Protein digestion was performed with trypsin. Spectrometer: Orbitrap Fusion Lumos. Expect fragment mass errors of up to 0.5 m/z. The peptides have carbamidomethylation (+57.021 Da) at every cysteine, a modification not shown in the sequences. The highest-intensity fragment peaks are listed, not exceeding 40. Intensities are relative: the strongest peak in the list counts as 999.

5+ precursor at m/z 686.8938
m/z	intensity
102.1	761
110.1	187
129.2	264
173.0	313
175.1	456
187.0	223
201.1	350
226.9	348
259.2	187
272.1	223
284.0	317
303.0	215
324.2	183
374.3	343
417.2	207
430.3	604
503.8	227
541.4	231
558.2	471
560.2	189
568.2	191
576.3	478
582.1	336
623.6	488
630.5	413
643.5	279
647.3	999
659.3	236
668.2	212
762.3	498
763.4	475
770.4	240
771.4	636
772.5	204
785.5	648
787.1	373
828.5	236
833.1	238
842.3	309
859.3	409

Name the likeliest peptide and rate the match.
SRGEQEGDEEEEGHIVDAEAEEGDADASDAKR (near certain, 99%)

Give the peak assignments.
175.1 = y1, 303.0 = y2, 374.3 = y3, 576.3 = y5, 647.3 = y6, 324.2 = y6++, 762.3 = y7, 417.2 = y8++, 568.2 = y11++, 668.2 = y13++, 558.2 = b5, 859.3 = b8, 430.3 = b8++, 623.6 = b11++, 785.5 = b14++, 828.5 = b23+++, 659.3 = a6, 842.3 = b8-NH3 or b15++, 110.1 = imm H

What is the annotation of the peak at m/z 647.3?
It is y6 at m/z 647.3: the last 6 residues (ASDAKR), charge 1+.

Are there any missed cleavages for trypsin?
Missed after R2 and K31; count 2.

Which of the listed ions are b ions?
b5, b8, b11, b14 and b23.

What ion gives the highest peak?
The peak at m/z 647.3 is y6: the last 6 residues (ASDAKR), charge 1+.